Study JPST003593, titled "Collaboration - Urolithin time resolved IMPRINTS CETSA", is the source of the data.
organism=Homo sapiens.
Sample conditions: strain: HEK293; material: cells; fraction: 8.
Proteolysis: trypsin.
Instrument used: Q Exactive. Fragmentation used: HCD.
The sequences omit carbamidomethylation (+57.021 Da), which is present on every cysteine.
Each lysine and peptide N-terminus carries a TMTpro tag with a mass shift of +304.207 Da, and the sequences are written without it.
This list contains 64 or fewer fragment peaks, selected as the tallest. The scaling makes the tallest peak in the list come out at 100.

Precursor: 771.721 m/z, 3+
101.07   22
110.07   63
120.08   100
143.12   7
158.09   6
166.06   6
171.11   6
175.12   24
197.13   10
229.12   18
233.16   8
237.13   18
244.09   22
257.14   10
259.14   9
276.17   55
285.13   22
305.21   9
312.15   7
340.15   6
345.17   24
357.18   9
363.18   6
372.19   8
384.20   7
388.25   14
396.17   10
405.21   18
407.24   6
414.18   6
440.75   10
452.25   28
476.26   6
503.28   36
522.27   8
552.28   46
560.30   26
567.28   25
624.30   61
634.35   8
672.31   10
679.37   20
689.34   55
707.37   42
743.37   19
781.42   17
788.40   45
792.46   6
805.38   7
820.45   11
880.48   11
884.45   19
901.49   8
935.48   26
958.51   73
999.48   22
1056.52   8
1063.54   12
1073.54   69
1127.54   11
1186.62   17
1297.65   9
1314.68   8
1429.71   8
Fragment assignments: 175.12 -> y1+ +R, 276.17 -> y2+ +T, 405.21 -> y3+ +E, 552.28 -> y4+ +F, 689.34 -> y5+ +H, 345.17 -> y5++, 788.40 -> y6+ +V, 901.49 -> y7+ +I, 958.51 -> y8+ +G, 1073.54 -> y9+ +D, 1186.62 -> y10+ +I, 1314.68 -> y11+ +Q, 1429.71 -> y12+ +D, 452.25 -> b1+ +M[Oxidation], 567.28 -> b2+ +N[Deamidated], 624.30 -> b3+ +G, 884.45 -> b5+ +FI, 999.48 -> b6+ +D, 1127.54 -> b7+ +Q, 158.09 -> y1-NH3+, 259.14 -> y2-NH3+, 672.31 -> y5-NH3+, 1056.52 -> y9-NH3+, 1297.65 -> y11-NH3+, 503.28 -> b2-CH4SO+, 560.30 -> b3-CH4SO+, 707.37 -> b4-CH4SO+, 820.45 -> b5-CH4SO+, 935.48 -> b6-CH4SO+, 1063.54 -> b7-CH4SO+, 143.12 -> internal-GI-CO, 171.11 -> internal-GI, 229.12 -> internal-ID, 237.13 -> internal-VH, 244.09 -> internal-DQ, 257.14 -> internal-HF-CO, 285.13 -> internal-HF, 357.18 -> internal-IDQ, 384.20 -> internal-VHF, 396.17 -> internal-HFE-H2O, 407.24 -> internal-GIVH, 414.18 -> internal-HFE, 101.07 -> imm(Q), 110.07 -> imm(H), 120.08 -> imm(F), 305.21 -> cleaved tag
Top candidate: M[Oxidation]N[Deamidated]GFIDQIDGIVHFETR
Conf.: high
Modifications: oxidation on M1 and deamidation on N2; Chemical formula: C96[13C]7H158N24[15N]2O32S; Monoisotopic mass: 2312.1432 Da; Protein's organism: Homo sapiens; Order taken from the database: F4-I5